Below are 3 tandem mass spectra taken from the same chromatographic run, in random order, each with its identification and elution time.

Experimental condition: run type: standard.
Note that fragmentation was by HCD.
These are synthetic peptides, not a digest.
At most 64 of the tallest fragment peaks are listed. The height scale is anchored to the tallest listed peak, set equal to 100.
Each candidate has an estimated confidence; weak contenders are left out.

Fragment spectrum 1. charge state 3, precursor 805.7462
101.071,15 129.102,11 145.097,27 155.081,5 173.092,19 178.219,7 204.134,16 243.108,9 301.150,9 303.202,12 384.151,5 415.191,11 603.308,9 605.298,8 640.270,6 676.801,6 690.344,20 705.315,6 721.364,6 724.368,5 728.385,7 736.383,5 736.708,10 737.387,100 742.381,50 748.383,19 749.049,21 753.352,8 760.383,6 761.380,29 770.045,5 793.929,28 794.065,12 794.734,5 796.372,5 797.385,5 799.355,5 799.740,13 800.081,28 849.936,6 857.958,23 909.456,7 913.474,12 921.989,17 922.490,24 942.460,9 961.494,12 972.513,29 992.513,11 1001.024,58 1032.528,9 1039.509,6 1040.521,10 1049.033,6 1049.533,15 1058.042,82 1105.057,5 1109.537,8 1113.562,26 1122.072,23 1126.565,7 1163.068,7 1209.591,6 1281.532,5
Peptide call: TAQNGTQQLPRTSASLASGNEVGK [0.99]
Peak annotations: 101.071 is Q immonium, 129.102 is y1-H2O, 145.097 is a2, 155.081 is b2-H2O, 173.092 is b2, 204.134 is y2, 243.108 is internal QN, 301.150 is b3, 303.202 is y3, 415.191 is b4, 603.308 is y6, 690.344 is y7, 728.385 is y15-H2O^2, 737.387 is y15^2, 748.383 is y22^3, 761.380 is y8, 793.929 is y16^2, 799.740 is p-H2O^3, 800.081 is p-NH3^3, 857.958 is y17^2, 913.474 is y18-NH3^2, 921.989 is y18^2, 922.490 is y18^2 isotope, 942.460 is b9, 961.494 is y10, 972.513 is y19^2, 1001.024 is y20^2, 1032.528 is y11, 1039.509 is b10, 1049.033 is y21-H2O^2, 1049.533 is y21-NH3^2, 1058.042 is y21^2, 1113.562 is y22-NH3^2, 1122.072 is y22^2, 1126.565 is b23-NH3^2
Elution time: 25.9 minutes

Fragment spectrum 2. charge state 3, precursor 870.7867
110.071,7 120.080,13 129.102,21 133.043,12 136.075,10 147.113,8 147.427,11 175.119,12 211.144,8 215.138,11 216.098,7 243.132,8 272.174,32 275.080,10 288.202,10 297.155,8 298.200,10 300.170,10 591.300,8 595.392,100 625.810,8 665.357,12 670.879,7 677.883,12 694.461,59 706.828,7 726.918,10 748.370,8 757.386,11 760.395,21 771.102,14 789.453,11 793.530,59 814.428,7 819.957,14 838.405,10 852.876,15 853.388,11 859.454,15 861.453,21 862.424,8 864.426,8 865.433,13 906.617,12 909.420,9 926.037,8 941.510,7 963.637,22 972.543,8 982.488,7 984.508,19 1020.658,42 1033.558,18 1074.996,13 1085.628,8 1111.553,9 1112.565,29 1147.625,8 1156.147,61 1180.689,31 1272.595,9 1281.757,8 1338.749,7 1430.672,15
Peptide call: LETQREINGAC(cam)SAC(cam)GGLVVPLLPR [0.99]
Peak annotations: 133.043 is C(cam) immonium, 175.119 is y1, 211.144 is internal PL, 215.138 is a2, 243.132 is b2, 272.174 is y2, 275.080 is internal C(cam)GG, 298.200 is y5^2, 595.392 is y5, 694.461 is y6, 706.828 is b13-H2O^2, 757.386 is b6, 793.530 is y7, 852.876 is b16^2, 906.617 is y8, 909.420 is b17^2, 963.637 is y9, 984.508 is b8, 1020.658 is y10, 1112.565 is b10, 1180.689 is y11, 1272.595 is b11, 1338.749 is y13, 1430.672 is b13
Elution time: 44.3 minutes

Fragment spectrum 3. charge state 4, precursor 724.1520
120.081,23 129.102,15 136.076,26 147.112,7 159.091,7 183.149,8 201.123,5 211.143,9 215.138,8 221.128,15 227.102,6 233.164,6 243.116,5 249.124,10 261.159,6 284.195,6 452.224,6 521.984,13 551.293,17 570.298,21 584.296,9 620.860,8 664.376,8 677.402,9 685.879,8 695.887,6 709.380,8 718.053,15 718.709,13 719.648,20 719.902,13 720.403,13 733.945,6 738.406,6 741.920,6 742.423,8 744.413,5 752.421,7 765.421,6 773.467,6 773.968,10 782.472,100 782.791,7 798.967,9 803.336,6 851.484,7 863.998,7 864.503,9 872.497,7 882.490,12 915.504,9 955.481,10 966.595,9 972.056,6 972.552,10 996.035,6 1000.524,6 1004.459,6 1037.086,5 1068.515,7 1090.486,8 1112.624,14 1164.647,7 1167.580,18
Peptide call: TFDWYLKNVYPLLKPLHTIVGYGR [0.99]
Peak annotations: 120.081 is F immonium, 136.076 is Y immonium, 159.091 is W immonium, 183.149 is internal PL-CO, 211.143 is internal PL, 215.138 is internal TI, 221.128 is a2, 249.124 is b2, 452.224 is y4, 521.984 is y14^3, 551.293 is y5, 584.296 is b9^2, 620.860 is y11^2, 664.376 is y6, 677.402 is y12^2, 719.648 is p-H2O^4, 719.902 is p-H2O^4 isotope, 733.945 is y13^2, 765.421 is y7, 773.467 is y14-H2O^2, 773.968 is y14-H2O^2 isotope, 782.472 is y14^2, 863.998 is y15^2, 864.503 is y15^2 isotope, 882.490 is y22^3, 1068.515 is b8, 1112.624 is y10, 1167.580 is b9
Elution time: 55.0 minutes